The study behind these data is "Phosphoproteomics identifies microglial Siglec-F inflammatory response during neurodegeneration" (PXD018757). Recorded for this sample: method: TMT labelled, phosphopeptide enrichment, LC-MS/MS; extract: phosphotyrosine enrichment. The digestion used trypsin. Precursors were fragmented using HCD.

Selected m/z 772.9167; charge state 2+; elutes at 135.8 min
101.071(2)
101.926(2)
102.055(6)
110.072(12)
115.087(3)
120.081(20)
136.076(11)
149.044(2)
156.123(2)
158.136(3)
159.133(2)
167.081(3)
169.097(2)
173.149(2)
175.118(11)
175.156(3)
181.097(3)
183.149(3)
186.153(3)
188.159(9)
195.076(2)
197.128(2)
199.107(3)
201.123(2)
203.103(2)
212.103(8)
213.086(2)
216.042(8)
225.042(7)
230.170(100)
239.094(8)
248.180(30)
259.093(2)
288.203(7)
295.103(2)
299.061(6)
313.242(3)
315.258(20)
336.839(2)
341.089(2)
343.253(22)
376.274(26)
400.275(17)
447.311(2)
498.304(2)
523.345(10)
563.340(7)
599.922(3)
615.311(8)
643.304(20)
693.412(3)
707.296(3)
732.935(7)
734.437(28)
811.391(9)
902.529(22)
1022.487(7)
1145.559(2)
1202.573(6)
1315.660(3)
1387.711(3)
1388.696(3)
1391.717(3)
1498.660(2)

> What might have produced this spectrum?
1) [TMT6plex]-IGY[Phospho]PAPNFK[TMT6plex], probability 99%

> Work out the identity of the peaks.
376.274 [y1+], 523.345 [y2+], 734.437 [y4+], 902.529 [y6+], 1145.559 [y7+], 1202.573 [y8+], 343.253 [b1+], 400.275 [b2+], 643.304 [b3+], 811.391 [b5+], 1022.487 [b7+], 315.258 [a1+], 615.311 [a3+], 169.097 [internal PA], 212.103 [internal PN], 341.089 [internal Y[Phospho]P], 120.081 [F immonium], 136.076 [Y immonium], 216.042 [Y(ph) immonium], 230.170 [intact tag]

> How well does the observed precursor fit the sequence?
Calculated m/z: 772.9176; error: -1.1 ppm.

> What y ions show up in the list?
y1, y2, y4, y6, y7 and y8.

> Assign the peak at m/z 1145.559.
m/z 1145.559, ion y7+, the last 7 residues (YPAPNFK), charge 1+.

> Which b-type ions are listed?
b1, b2, b3, b5 and b7.